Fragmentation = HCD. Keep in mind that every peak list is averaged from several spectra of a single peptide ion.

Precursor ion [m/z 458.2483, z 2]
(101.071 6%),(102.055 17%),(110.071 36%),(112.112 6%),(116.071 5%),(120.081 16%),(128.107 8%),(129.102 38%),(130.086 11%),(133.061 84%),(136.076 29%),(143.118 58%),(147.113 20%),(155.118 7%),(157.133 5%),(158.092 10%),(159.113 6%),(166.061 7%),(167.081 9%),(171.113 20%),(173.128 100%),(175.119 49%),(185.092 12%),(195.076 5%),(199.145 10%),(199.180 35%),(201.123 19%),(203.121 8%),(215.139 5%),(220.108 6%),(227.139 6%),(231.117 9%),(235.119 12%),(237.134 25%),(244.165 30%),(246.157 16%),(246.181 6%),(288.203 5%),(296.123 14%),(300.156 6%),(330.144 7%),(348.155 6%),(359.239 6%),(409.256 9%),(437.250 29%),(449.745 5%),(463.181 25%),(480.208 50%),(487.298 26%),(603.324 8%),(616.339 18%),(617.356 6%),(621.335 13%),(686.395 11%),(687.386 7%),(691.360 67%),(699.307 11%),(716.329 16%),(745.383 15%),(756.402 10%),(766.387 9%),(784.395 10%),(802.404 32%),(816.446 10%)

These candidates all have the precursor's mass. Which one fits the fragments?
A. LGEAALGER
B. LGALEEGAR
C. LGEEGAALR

C, LGEEGAALR. Matched b and y ion counts: 6 for A, 5 for B and 9 for C.

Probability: 0.95
Peak labels:
| m/z | ion |
|---|---|
| 175.119 | y1 |
| 288.203 | y2 |
| 359.239 | y3 |
| 487.298 | y5 |
| 616.339 | y6 |
| 745.383 | y7 |
| 802.404 | y8 |
| 171.113 | b2 |
| 300.156 | b3 |
| 158.092 | y1-NH3 |
| 784.395 | y8-H2O |
| 143.118 | a2 |
| 102.055 | E immonium |